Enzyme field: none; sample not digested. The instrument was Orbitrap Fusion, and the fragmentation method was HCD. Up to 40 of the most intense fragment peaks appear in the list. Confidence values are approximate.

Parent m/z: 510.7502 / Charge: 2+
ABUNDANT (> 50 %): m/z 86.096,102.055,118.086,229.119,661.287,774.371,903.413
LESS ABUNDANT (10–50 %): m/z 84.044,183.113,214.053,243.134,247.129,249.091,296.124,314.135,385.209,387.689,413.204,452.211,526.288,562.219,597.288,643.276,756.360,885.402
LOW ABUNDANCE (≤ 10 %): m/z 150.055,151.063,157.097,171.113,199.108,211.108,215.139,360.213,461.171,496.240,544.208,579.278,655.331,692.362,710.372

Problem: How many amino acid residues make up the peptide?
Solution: The peptide has 9 residues.

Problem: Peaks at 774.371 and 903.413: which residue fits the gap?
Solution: The spacing comes out at 129.042. That corresponds to glutamate (E), residue mass 129.043.

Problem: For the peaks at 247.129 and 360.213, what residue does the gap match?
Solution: The difference is 113.084, which corresponds to leucine or isoleucine (L/I), residue mass 113.084.

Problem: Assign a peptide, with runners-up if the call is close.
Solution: {"TM[Oxidation]PTDVLEV": "99%"}

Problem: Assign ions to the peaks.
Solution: 118.09 y1; 247.13 y2; 360.21 y3; 249.09 b2; 562.22 b5; 661.29 b6; 774.37 b7; 903.41 b8; 229.12 y2-H2O; 544.21 b5-H2O; 597.29 b6-CH4SO; 643.28 b6-H2O; 710.37 b7-CH4SO; 756.36 b7-H2O; 885.40 b8-H2O; 171.11 internal-PT-CO; 199.11 internal-PT; 215.14 internal-LE-CO; 243.13 internal-LE; 296.12 internal-PTD-H2O; 314.14 internal-PTD; 413.20 internal-PTDV; 461.17 internal-M[Oxidation]PTD; 526.29 internal-PTDVL; 655.33 internal-PTDVLE; 84.04 imm(E-H2O); 86.10 imm(L/I); 102.06 imm(E)